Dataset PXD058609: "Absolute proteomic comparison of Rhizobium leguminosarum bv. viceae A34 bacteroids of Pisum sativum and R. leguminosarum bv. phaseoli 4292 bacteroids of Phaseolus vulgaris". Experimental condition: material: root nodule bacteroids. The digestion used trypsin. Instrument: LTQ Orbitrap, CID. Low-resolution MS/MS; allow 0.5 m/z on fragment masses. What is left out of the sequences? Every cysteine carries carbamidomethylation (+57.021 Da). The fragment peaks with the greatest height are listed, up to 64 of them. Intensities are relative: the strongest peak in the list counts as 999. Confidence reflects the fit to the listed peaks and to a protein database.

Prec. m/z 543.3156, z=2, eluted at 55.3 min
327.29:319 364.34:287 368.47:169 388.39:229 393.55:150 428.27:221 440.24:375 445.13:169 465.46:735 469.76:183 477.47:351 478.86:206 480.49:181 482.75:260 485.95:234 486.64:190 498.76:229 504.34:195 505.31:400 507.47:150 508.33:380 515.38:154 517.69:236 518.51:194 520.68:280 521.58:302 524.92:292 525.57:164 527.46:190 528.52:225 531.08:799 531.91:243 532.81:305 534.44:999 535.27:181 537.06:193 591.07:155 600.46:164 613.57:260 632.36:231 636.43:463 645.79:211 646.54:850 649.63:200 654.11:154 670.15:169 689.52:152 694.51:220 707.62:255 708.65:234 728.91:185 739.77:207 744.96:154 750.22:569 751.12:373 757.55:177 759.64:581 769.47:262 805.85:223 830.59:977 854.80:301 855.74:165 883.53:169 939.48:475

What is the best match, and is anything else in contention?
GVVAIEEGAIK (99%)

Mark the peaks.
precursor-H2O²⁺ = 534.44; y8 = 830.59; y6 = 646.54; y9²⁺ = 465.46; y7 = 759.64; b10 = 939.48; b5 = 440.24; b4 = 327.29; y4 = 388.39

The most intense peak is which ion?
The ion at m/z 534.44 is precursor-H2O²⁺, corresponding to the whole peptide after loss of water.